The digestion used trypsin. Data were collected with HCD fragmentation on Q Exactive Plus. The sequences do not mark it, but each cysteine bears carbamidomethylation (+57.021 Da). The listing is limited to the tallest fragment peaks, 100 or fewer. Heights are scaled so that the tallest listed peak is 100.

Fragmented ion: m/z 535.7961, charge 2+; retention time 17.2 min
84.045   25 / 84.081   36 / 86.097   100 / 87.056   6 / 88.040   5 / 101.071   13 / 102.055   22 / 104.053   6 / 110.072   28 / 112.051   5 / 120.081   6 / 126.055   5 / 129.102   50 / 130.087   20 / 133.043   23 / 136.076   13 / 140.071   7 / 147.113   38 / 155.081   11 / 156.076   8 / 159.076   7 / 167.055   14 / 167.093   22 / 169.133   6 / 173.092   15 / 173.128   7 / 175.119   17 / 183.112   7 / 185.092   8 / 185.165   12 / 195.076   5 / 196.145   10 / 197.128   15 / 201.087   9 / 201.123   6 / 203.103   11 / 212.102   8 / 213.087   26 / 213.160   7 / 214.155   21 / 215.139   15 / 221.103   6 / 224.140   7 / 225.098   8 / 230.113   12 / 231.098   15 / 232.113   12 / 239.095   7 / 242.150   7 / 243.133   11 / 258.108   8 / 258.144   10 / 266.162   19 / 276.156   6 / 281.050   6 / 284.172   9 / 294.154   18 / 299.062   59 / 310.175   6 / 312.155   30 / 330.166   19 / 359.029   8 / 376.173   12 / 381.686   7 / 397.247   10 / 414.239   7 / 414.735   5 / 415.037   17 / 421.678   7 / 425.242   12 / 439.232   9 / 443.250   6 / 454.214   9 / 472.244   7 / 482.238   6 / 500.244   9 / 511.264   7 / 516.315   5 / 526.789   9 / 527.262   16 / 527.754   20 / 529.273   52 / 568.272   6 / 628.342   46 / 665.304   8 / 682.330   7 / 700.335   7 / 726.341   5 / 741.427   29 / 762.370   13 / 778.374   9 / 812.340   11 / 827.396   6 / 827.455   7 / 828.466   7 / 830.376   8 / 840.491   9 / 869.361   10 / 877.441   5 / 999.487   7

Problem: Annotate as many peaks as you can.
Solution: 147.113: y1 +K, 284.172: y2 +H, 529.273: y5 +GST, 628.342: y6 +V, 741.427: y7 +L, 840.491: y8 +V, 231.098: b2 +ET, 330.166: b3 +V, 443.250: b4 +L, 129.102: y1-18, 130.087: y1-17, 266.162: y2-18, 511.264: y5-18, 213.087: b2-18, 312.155: b3-18, 425.242: b4-18, 102.055: a1, 203.103: a2, 526.789: parent-18^2, 84.045: Imm-E-18, 84.081: Imm-K-17, 86.097: Imm-L/I, 110.072: Imm-H

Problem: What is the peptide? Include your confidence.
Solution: ETVLVGSTHK
Confidence: very strong
Also possible: -